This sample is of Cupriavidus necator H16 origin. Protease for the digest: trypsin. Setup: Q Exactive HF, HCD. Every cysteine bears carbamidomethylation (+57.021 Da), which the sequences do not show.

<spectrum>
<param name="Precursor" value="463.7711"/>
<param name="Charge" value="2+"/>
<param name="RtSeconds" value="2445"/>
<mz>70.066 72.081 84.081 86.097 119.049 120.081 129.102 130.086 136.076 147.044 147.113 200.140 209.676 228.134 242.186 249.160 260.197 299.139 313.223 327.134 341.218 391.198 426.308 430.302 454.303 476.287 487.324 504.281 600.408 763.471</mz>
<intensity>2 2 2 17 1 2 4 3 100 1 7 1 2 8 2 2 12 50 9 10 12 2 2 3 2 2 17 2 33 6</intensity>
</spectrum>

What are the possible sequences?
YYIGGIIK
Match confidence: 99%

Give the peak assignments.
84.081 imm(K-NH3) | 86.097 imm(L/I) | 129.102 y1-H2O | 130.086 y1-NH3 | 136.076 imm(Y) | 147.113 y1 | 228.134 internal IGG | 242.186 y2-H2O | 260.197 y2 | 299.139 a2 | 327.134 b2 | 341.218 internal IGGI | 391.198 internal YIGG | 430.302 y4 | 487.324 y5 | 600.408 y6 | 763.471 y7